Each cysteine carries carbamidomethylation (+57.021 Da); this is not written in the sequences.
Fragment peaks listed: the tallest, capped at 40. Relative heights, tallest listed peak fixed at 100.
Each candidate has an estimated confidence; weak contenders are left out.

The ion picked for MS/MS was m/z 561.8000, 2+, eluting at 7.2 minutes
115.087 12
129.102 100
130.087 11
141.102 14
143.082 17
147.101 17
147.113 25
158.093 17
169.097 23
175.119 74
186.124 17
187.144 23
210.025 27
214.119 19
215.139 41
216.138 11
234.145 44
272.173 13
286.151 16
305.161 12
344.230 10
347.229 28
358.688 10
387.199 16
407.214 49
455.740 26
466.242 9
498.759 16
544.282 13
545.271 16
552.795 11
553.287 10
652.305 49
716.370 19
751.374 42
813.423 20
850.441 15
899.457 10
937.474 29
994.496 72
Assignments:
  175.12 y(1)
  466.24 y(3)
  652.31 y(5)
  751.37 y(6)
  850.44 y(7)
  937.47 y(8)
  994.50 y(9)
  186.12 b(2)
  158.09 y(1)-NH3
  169.10 b(2)-NH3
  552.80 precursor-H2O++
  553.29 precursor-NH3++
Top candidate: KGSVVGEQYR
ID confidence: 99%
Modified residues: none; Calculated mass: 1121.5829 Da; Matched intensity: 37%; Bonds covered: 7 of 9; From protein: Uncharacterized protein (CHLRE_11g475150v5, A8JFQ9); Species: Chlamydomonas reinhardtii; Measured neutral mass: 1121.585 Da; Residues whose order the peaks leave open: G6-E7, Q8-Y9

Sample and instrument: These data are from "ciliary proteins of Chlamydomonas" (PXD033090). Sample source (organism): Chlamydomonas reinhardtii. Digestion enzyme: trypsin. The measurements used Q Exactive HF as the mass spectrometer and HCD for fragmentation.